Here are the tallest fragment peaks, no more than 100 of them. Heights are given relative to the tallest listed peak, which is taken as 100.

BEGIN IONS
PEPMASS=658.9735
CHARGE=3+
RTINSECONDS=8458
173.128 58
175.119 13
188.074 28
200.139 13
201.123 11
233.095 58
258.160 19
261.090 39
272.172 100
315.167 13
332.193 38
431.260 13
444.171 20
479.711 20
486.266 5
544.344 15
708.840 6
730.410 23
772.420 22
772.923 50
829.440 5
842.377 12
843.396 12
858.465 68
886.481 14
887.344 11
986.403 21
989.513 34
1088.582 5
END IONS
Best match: MEETMHQVMGAADLVNAK
Posterior probability: 90%
Alternative assignments: nothing close
Chemical formula: C81H135N23O28S3
Calculated mass: 1973.9009 Da
Explained intensity: 51%
Cleavages seen: 8 of 17
Protein match: Methyl-accepting chemotaxis transducer (PP_1488, Q88MT0)
Protein's organism: Pseudomonas putida
Ion assignments:
mz,ion
200.139,y2-H2O
201.123,y2-NH3
233.095,a2
261.090,b2
315.167,y3-NH3
332.193,y3
431.260,y4
444.171,b7++
544.344,y5
730.410,y7
858.465,y9
887.344,b7
986.403,b8
989.513,y10
1088.582,y11

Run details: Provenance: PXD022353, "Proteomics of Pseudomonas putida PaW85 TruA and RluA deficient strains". The sample was prepared from Pseudomonas putida KT2440. Sample conditions: strain: PaW85 (KT2440 isogenic); material: whole cells; genotype: wild type; medium: M9 glucose + casamino acids; time: mid-log phase. Proteins were subjected to digestion with trypsin. For these measurements the instrument was LTQ Orbitrap XL.